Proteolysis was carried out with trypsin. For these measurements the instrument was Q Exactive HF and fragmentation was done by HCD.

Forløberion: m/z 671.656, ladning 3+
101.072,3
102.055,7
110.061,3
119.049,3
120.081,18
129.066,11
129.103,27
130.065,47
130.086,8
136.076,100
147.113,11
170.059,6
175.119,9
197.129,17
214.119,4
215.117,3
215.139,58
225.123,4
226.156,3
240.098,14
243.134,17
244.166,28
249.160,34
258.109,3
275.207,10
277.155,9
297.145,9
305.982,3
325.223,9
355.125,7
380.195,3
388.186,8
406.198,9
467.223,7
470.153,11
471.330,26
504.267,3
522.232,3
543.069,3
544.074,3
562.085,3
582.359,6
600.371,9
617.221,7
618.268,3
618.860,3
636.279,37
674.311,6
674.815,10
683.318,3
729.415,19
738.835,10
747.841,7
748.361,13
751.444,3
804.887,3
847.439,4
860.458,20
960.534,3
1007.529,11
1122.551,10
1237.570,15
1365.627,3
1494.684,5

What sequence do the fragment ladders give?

The 3+ precursor at m/z 671.656 corresponds to a neutral mass of 2011.946 Da.

y series read C-terminus first; origin at water plus a proton (19.018):
y1 147.113: +128.095 = K
y2 275.207: +128.094 = K
y4 471.330: +196.123 = a gap that may be P + V (this step gives no order)
y5 600.371: +129.041 = E
y6 729.415: +129.044 = E
y7 860.458: +131.043 = M
y8 1007.529: +147.071 = F
y9 1122.551: +115.022 = D
y10 1237.570: +115.019 = D
y11 1365.627: +128.057 = Q
y12 1494.684: +129.057 = E
Beyond the last y ion, up to the whole peptide (MH+): 518.27 = unidentified residues

b ladder as read from the N-terminus, with a proton (1.007) as the base:
b2 243.134: +242.127 = a gap that may be E + L/I, or K + N (this step gives no order)
b3 406.198: +163.064 = Y

b 406.198 plus y 1494.684 differs from the neutral mass plus two protons by 113.08 = L/I

Sequence with mass gaps: [242.127]YLEQDDFMEE[196.123]KK. L is written for L/I.

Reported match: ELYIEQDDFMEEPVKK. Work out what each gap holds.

EL accounts for the 242.127 gap (calc. 242.127).
PV accounts for the 196.123 gap (calc. 196.121).
Total: 2011.945 Da calculated, 2011.946 Da from the precursor.

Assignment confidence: 0.99
Assignments:
m/z 101.072: imm. Q
m/z 102.055: a1
m/z 120.081: imm. F
m/z 129.103: y1-H2O
m/z 130.086: y1-NH3
m/z 136.076: imm. Y
m/z 147.113: y1
m/z 197.129: int(PV)
m/z 215.139: a2
m/z 225.123: b2-H2O
m/z 240.098: int(EQ-H2O)
m/z 243.134: b2
m/z 249.160: int(LY-CO)
m/z 258.109: int(EQ)
m/z 275.207: y2
m/z 277.155: int(LY)
m/z 325.223: int(PVK)
m/z 388.186: b3-H2O
m/z 406.198: b3
m/z 471.330: y4
m/z 504.267: y8 2+
m/z 582.359: y5-H2O
m/z 600.371: y5
m/z 674.311: y11-H2O 2+
m/z 674.815: y11-NH3 2+
m/z 683.318: y11 2+
m/z 729.415: y6
m/z 738.835: y12-H2O 2+
m/z 747.841: y12 2+
m/z 860.458: y7
m/z 1007.529: y8
m/z 1122.551: y9
m/z 1237.570: y10
m/z 1365.627: y11
m/z 1494.684: y12